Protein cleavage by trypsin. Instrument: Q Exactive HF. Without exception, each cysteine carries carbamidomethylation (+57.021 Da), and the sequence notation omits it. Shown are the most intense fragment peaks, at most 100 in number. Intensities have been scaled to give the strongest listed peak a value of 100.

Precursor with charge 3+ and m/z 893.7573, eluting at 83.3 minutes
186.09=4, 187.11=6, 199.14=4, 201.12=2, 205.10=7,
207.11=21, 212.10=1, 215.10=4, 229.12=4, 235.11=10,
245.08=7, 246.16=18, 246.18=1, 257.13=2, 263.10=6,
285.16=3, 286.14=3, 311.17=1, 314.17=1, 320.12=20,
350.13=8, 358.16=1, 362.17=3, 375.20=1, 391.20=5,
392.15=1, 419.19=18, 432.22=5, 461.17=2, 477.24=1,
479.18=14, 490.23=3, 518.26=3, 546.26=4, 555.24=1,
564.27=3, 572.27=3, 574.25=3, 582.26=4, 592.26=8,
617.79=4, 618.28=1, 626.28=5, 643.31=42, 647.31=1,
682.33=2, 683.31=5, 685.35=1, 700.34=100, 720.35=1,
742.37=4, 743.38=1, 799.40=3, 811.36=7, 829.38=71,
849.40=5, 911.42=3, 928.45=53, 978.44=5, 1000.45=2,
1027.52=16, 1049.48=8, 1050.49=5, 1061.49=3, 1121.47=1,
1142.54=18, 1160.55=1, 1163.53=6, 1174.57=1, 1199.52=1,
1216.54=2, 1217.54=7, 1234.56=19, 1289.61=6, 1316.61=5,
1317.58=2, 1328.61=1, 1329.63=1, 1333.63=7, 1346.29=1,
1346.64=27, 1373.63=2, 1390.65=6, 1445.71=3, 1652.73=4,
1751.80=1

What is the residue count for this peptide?
Peptide length = 25 residues.

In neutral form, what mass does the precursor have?
The neutral mass is 2678.250 Da, from (m/z − 1.00728) × 3.

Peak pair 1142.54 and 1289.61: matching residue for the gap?
With a residue mass of 147.07, phenylalanine (F) matches the gap of 147.07.

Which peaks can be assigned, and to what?
186.09: int. AN | 187.11: int. DV-CO | 199.14: int. VV | 201.12: int. VE-CO | 205.10: int. GF | 207.11: a_2 | 212.10: int. PN | 215.10: int. DV | 229.12: int. VE | 235.11: b_2 | 245.08: int. DE | 246.16: y_2 | 257.13: int. ANA | 263.10: int. FD | 285.16: int. NAV | 286.14: int. VEG | 314.17: int. DVV | 320.12: int. GFD | 350.13: b_3 | 358.16: int. DEI | 362.17: int. FDV | 375.20: y_3 | 392.15: int. FDE | 419.19: int. VGFD | 432.22: y_4 | 461.17: b_4-H2O | 479.18: b_4 | 546.26: y_5 | 564.27: a_5 | 574.25: b_5-H2O | 582.26: b_10++ | 592.26: b_5 | 617.79: b_11++ | 643.31: y_6 | 682.33: y_7-H2O | 683.31: y_7-NH3 | 700.34: y_7 | 720.35: b_6 | 811.36: y_8-H2O | 829.38: y_8 | 849.40: b_7 | 911.42: y_9-NH3 | 928.45: y_9 | 978.44: b_8 | 1027.52: y_10 | 1049.48: b_9 | 1142.54: y_11 | 1163.53: b_10 | 1216.54: b_11-H2O | 1234.56: b_11 | 1289.61: y_12 | 1316.61: b_12-NH3 | 1328.61: y_13-H2O | 1333.63: b_12 | 1346.64: y_13 | 1373.63: b_13-NH3 | 1390.65: b_13 | 1445.71: y_14 | 1652.73: b_15 | 1751.80: b_16

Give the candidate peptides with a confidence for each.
{"SFDEIKEEANAVGFDVVEGPNGEAR": "99%"}